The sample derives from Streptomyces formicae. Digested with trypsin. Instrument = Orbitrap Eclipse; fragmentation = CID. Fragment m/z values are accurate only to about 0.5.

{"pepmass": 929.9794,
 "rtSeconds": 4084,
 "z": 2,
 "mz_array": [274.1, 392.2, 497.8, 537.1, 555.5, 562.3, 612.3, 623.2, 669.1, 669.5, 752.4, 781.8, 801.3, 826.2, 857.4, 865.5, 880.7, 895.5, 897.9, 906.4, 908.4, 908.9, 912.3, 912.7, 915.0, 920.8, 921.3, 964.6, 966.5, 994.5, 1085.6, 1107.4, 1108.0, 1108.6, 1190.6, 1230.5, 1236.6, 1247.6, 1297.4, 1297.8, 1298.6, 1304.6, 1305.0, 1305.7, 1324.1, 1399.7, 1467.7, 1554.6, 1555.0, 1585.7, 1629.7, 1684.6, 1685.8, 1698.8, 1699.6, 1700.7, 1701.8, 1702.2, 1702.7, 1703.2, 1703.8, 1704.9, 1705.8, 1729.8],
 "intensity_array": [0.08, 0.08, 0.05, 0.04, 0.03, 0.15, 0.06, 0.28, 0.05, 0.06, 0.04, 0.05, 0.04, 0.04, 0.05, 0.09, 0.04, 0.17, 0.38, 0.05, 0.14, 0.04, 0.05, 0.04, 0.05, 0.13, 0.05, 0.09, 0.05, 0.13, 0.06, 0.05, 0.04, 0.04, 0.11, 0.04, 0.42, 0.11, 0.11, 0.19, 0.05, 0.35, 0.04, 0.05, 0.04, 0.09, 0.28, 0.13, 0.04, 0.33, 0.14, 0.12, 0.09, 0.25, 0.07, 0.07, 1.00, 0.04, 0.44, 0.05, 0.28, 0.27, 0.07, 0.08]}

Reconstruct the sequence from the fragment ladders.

The precursor's neutral mass is 1857.944 Da, given m/z 929.9794 and charge 2+.

y series, C-terminal residue first, counted from water plus a proton (19.018):
y2 274.1: +255.1 = a gap that fits R + V (order open)
y 623.2: +349.1 = a gap that fits W + Y (order open)
y 752.4: +129.2 = E
y 865.5: +113.1 = L/I
y 964.6: +99.1 = V
y 1190.6: +226.0 = a gap that fits E + P, or L/I + L/I (order open)
y 1247.6: +57.0 = G
y 1304.6: +57.0 = G
y 1467.7: +163.1 = Y
Going from the last y ion to the whole peptide (MH+): 391.3 = S with the terminal +304.21

b series from the N-terminal end, starting value H+ (1.007):
b1 392.2: +391.2 = S with the terminal +304.21
b2 555.5: +163.3 = Y
b3 612.3: +56.8 = G
b4 669.5: +57.2 = G
b6 895.5: +226.0 = a gap that fits E + P, or L/I + L/I (order open)
b7 994.5: +99.0 = V
b8 1107.4: +112.9 = L/I
b9 1236.6: +129.2 = E
b10 1399.7: +163.1 = Y
b 1585.7: +186.0 = a gap that fits W, or A + D, or E + G, or S + V (order open)
b 1684.6: +98.9 = V
Remainder from the last b ion to MH+ minus water: 156.3 = R

Partial sequence: [TMTpro]-SYGG<226.0>VLEY<186.0>VR. Each L may be isoleucine.

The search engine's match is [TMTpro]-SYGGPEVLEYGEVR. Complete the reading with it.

226.0 = PE (calculated 226.095)
186.0 = GE (calculated 186.064)
Peptide mass: 1857.943 Da (calculated).

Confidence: 0.99
Peak identities:
- 274.1: y(2)
- 623.2: y(5)
- 752.4: y(6)
- 865.5: y(7)
- 964.6: y(8)
- 1190.6: y(10)
- 1247.6: y(11)
- 1304.6: y(12)
- 1467.7: y(13)
- 392.2: b(1)
- 555.5: b(2)
- 612.3: b(3)
- 669.5: b(4)
- 895.5: b(6)
- 994.5: b(7)
- 1107.4: b(8)
- 1236.6: b(9)
- 1399.7: b(10)
- 1585.7: b(12)
- 1684.6: b(13)
- 1230.5: y(11)-17
- 537.1: b(2)-18
- 966.5: a(7)
- 920.8: p-18^2
- 1685.8: b(13)+i